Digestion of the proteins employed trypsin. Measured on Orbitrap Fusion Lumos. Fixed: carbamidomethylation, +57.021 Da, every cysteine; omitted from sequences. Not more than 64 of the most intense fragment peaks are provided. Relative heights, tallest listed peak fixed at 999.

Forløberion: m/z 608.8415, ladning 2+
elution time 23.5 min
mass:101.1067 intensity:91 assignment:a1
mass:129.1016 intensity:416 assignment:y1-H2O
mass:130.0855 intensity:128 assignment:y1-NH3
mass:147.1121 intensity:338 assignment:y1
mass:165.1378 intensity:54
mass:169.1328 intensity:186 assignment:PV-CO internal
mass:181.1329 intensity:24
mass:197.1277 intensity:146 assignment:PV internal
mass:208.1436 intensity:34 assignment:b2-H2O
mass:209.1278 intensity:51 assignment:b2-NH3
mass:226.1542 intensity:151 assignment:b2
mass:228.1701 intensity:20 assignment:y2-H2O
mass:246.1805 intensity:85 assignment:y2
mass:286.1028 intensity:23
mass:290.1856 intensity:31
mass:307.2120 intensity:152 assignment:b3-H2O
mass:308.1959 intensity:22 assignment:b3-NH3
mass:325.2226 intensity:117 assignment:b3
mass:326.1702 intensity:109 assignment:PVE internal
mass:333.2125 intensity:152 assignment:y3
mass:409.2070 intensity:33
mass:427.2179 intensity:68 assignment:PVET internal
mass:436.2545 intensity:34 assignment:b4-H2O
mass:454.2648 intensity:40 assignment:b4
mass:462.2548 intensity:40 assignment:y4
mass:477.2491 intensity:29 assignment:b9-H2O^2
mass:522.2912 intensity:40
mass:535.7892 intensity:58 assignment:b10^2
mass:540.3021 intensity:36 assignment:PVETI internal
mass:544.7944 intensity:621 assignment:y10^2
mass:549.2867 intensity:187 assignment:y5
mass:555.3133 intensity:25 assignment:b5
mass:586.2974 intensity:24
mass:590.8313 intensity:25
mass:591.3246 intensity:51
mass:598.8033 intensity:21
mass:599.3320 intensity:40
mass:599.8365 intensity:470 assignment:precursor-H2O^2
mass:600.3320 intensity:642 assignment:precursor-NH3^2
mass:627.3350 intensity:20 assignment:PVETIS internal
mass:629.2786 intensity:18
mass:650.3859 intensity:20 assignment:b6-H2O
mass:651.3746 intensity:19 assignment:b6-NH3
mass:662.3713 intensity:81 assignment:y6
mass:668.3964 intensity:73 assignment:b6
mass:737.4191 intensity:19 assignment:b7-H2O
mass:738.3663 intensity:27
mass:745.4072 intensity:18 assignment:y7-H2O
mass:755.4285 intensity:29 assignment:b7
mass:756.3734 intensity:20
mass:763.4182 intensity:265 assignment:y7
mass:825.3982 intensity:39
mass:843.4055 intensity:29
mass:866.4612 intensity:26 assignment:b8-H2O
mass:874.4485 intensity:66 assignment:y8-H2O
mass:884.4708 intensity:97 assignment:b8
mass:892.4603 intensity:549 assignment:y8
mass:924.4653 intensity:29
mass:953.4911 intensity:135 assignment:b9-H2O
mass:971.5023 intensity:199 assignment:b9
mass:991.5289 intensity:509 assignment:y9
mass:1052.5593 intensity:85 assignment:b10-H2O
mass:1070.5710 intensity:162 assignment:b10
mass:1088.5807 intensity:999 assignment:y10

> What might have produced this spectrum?
KPVETISESVK, near certain, 99%

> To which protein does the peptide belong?
Major outer membrane protein OmpA (PI172_0587, A0AAD1F6L6), residues 275 to 285; the same sequence is also encoded elsewhere (other genes: 12).

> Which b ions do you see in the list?
b2, b3, b4, b5, b6, b7, b8, b9 and b10.